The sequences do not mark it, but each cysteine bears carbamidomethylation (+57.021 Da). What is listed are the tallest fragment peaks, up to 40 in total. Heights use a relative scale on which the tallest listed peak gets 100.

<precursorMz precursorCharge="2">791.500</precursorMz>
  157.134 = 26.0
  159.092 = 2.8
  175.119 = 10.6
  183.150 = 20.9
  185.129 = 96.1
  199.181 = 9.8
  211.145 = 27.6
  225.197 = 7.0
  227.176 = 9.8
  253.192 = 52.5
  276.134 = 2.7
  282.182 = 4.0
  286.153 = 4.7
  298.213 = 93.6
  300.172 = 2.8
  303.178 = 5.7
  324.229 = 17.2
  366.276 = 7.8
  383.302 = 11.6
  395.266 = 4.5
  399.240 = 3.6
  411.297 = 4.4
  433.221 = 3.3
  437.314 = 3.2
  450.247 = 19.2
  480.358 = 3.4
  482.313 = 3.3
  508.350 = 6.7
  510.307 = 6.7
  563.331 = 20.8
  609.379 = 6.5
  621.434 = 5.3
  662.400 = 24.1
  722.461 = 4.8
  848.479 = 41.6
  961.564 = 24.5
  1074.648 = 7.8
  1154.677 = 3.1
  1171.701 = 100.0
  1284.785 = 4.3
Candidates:
1) LALLPLLWVLFQR	99%
Molecular formula: C80H128N18O15
Calculated monoisotopic mass: 1580.9807 Da
Share of listed intensity explained: 90%
Backbone bonds with an ion: 11 of 12
Protein: Interleukin-27 receptor subunit alpha (IL27RA, Q6UWB1)
Organism: Homo sapiens
Precursor neutral mass: 1580.985 Da
Residues the ladder does not order: L1-A2
Peak labels:
157.134,a2
159.092,W immonium
175.119,y1
183.150,internal LP-CO
185.129,b2
199.181,internal LL-CO
211.145,internal LP
227.176,internal LL
276.134,internal FQ
286.153,y2-NH3
298.213,b3
300.172,internal LW
303.178,y2
324.229,internal LLP
383.302,a4
395.266,internal ALLP
399.240,internal LWV
411.297,b4
433.221,y3-NH3
437.314,internal LLPL
450.247,y3
480.358,a5
508.350,b5
510.307,internal PLLW
563.331,y4
609.379,internal PLLWV
621.434,b6
662.400,y5
722.461,internal PLLWVL
848.479,y6
961.564,y7
1074.648,y8
1154.677,y9-NH3
1171.701,y9
1284.785,y10

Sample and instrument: The sample was taken from Homo sapiens. Proteins were proteolysed with trypsin. The technique used to fragment the peptides was HCD.